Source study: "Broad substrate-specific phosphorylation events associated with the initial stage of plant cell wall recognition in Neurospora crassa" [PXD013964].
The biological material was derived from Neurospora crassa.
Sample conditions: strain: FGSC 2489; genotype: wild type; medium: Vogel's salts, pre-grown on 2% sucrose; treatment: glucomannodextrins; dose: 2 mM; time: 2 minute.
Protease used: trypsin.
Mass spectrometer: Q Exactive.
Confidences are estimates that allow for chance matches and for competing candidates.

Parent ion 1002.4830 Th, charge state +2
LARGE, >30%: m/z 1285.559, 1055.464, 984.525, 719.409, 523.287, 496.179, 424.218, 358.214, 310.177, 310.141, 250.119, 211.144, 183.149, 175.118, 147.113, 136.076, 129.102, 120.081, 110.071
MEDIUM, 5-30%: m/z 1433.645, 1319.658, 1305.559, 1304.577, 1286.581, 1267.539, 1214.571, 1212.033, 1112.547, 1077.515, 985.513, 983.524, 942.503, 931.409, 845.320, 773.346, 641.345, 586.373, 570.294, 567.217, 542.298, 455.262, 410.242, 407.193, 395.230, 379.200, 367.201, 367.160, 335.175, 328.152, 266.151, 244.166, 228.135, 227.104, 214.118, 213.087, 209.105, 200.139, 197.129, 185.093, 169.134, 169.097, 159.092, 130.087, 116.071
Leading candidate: ETPIFMAHGDADPVVNYK - fairly high
Modifications: none; Mass error: +2.8 ppm; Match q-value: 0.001; Protein: Acyl-protein thioesterase 1 (B2J23.070, Q9HFJ5); Precursor neutral mass: 2002.951 Da; Order taken from the database: E1-P3, I4-A7, G9-D12, P13-V14
Fragment assignments: y1 (147.113), y2 (310.177), y3 (424.218), y4 (523.287), y6 (719.409), y10 (1077.515), y11 (1214.571), b3 (328.152), b12 (1285.559), y1-H2O (129.102), y1-NH3 (130.087), y3-NH3 (407.193), b2-H2O (213.087), b3-H2O (310.141), b5-H2O (570.294), b12-H2O (1267.539), int. PV-CO (169.134), int. PI-CO (183.149), int. PV (197.129), int. AH (209.105), int. PI (211.144), int. VN (214.118), int. PIF (358.214), int. PVVN (410.242), H immonium (110.071), F immonium (120.081), Y immonium (136.076)